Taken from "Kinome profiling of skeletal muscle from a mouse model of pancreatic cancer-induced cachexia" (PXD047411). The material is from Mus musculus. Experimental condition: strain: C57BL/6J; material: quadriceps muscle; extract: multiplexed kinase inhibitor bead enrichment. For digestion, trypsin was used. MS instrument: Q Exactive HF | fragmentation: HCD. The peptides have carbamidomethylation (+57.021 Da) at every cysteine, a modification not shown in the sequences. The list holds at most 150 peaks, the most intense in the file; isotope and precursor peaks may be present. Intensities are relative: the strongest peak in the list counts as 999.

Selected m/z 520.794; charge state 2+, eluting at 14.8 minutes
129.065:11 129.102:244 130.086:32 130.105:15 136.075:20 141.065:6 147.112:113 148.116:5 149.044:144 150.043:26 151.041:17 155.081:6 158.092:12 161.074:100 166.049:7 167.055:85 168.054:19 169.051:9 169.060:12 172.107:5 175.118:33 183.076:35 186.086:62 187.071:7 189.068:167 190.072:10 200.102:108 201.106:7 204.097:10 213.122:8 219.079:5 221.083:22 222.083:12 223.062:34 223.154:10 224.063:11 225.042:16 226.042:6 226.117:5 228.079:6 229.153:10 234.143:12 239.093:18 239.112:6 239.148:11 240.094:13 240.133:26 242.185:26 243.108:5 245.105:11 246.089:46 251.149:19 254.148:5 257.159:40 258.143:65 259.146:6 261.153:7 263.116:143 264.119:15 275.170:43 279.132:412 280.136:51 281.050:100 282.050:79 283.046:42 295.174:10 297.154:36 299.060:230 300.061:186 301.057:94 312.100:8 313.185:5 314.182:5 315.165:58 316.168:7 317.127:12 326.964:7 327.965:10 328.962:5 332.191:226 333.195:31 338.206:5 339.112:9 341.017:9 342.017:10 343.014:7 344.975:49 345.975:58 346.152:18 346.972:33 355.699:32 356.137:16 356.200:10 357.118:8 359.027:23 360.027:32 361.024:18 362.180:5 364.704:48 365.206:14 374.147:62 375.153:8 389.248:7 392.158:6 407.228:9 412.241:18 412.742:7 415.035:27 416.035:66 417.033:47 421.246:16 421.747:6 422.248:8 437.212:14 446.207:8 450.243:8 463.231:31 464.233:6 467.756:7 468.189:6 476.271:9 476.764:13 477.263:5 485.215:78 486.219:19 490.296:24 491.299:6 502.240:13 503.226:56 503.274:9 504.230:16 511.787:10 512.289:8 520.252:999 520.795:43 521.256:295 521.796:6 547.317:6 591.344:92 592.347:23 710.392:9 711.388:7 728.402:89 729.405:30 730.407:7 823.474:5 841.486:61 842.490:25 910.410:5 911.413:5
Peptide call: AQLHTTTLR [probable]
PTMs: none; Calculated mass: 1039.5774 Da; Matched intensity: 13%; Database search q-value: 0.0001; Protein: Fructosamine-3-kinase (Fn3k, Q9ER35); Species: Mus musculus; Precursor neutral mass: 1039.573 Da
Matched peaks:
- 175.118: y1
- 389.248: y3
- 490.296: y4
- 591.344: y5
- 728.402: y6
- 364.704: y6^2
- 841.486: y7
- 421.246: y7^2
- 200.102: b2
- 313.185: b3
- 450.243: b4
- 158.092: y1-17
- 710.392: y6-18
- 355.699: y6-18^2
- 823.474: y7-18
- 412.241: y7-18^2
- 476.271: y8-18^2
- 476.764: y8-17^2
- 183.076: b2-17
- 295.174: b3-18
- 172.107: a2
- 422.248: a4
- 511.787: precursor-18^2
- 520.795: precursor^2
- 201.106: b2 M+1
- 356.200: y6-18^2 M+1
- 365.206: y6^2 M+1
- 412.742: y7-18^2 M+1
- 421.747: y7^2 M+1
- 477.263: y8-17^2 M+1
- 491.299: y4 M+1
- 512.289: precursor-18^2 M+1
- 592.347: y5 M+1
- 729.405: y6 M+1
- 730.407: y6 M+2
- 842.490: y7 M+1